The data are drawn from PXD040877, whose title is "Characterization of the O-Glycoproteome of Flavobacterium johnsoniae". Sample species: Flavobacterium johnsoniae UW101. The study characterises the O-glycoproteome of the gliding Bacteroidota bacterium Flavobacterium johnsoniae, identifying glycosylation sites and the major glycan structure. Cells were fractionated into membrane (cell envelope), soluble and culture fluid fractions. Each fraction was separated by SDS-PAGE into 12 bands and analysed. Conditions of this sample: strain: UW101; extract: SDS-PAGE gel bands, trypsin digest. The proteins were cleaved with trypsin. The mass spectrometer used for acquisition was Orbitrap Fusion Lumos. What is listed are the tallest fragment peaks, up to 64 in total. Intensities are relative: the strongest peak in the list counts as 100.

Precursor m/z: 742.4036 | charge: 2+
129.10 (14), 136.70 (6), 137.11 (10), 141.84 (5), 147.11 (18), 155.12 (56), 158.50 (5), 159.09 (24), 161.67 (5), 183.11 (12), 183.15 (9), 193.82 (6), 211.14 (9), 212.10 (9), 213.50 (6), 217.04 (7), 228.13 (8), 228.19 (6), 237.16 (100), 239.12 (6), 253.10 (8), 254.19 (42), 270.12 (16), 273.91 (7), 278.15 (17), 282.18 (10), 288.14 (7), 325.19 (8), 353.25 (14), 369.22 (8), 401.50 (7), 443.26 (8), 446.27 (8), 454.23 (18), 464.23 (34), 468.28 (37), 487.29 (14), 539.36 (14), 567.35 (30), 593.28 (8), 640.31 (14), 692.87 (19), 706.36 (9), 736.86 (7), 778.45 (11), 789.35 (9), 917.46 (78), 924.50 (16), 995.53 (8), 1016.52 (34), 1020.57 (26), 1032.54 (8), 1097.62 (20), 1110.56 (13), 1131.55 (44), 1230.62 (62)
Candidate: [Delta:H(2)C(2)]-VKVDVPNLEWMK (probable, 85%); alternatively something unlisted (outside chance, 15%)
PTMs: an acetaldehyde adduct on the N-terminus; Share of listed intensity explained: 67%; Organism: Flavobacterium johnsoniae; Residues whose order the peaks leave open: V1-K2, P6-N7
Peak identities:
129.10 14 y1-H2O
136.70 6 ?
137.11 10 ?
141.84 5 ?
147.11 18 y1
155.12 56 ?
158.50 5 ?
159.09 24 imm W
161.67 5 ?
183.11 12 ?
183.15 9 ?
193.82 6 ?
211.14 9 ?
212.10 9 internal PN
213.50 6 ?
217.04 7 ?
228.13 8 internal NL
228.19 6 ?
237.16 100 b2-NH3
239.12 6 ?
253.10 8 ?
254.19 42 b2
270.12 16 ?
273.91 7 ?
278.15 17 y2
282.18 10 ?
288.14 7 ?
325.19 8 internal PNL
353.25 14 b3
369.22 8 ?
401.50 7 ?
443.26 8 ?
446.27 8 b8++
454.23 18 internal PNLE
464.23 34 y3
468.28 37 b4
487.29 14 ?
539.36 14 a5
567.35 30 b5
593.28 8 y4
640.31 14 internal PNLEW
692.87 19 ?
706.36 9 y5
736.86 7 ?
778.45 11 b7
789.35 9 ?
917.46 78 y7
924.50 16 ?
995.53 8 ?
1016.52 34 y8
1020.57 26 b9
1032.54 8 ?
1097.62 20 ?
1110.56 13 ?
1131.55 44 y9
1230.62 62 y10